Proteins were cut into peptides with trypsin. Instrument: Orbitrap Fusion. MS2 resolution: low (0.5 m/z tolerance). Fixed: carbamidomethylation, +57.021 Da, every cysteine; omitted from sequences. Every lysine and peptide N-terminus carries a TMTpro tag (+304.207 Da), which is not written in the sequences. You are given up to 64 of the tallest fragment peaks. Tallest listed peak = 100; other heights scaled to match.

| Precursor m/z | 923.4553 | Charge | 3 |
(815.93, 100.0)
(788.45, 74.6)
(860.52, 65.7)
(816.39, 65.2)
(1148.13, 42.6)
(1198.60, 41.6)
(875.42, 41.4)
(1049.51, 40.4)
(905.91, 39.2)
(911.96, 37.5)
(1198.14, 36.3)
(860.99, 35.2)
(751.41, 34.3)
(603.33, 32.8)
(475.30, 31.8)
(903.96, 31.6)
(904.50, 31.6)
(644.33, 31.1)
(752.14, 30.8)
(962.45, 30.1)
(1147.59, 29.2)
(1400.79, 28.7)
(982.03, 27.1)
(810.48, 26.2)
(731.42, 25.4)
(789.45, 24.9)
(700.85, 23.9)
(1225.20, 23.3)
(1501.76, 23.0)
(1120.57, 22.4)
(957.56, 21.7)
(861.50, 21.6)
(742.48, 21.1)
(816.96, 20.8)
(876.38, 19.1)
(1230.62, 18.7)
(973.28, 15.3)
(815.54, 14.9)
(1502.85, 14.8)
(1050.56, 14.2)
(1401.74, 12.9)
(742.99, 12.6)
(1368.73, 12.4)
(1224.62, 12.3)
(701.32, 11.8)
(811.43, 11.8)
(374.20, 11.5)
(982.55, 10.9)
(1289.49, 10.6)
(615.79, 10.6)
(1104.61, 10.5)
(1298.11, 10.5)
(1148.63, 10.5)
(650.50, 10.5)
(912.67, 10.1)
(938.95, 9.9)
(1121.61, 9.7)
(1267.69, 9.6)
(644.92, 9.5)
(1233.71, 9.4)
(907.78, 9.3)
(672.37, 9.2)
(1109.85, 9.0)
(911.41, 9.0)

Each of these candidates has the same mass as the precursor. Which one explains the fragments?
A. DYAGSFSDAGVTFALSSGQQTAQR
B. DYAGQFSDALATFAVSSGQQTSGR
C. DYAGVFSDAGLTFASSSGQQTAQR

DYAGVFSDAGLTFASSSGQQTAQR, listed as C. Matched b and y ions stand at 10 for A, 2 for B and 16 for C.

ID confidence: firm
Identified fragments:
815.93,b13-H2O^2
788.45,y7
860.52,b14^2
875.42,y8
1049.51,y10
1198.14,b21^2
751.41,b12^2
603.33,y5
475.30,y4
903.96,b15^2
962.45,y9
1147.59,b20^2
1400.79,b11
982.03,b17-H2O^2
810.48,b5
731.42,y6
789.45,y7 13C
1501.76,b12
1120.57,y11
957.56,b6
742.48,b12-H2O^2
876.38,y8 13C
1230.62,b9
1502.85,b12 13C
1050.56,y10 13C
1401.74,b11 13C
1368.73,y13
1224.62,b22-H2O^2
811.43,b5 13C
374.20,y3
1298.11,b23^2
1121.61,y11 13C
1267.69,y12
1233.71,b22^2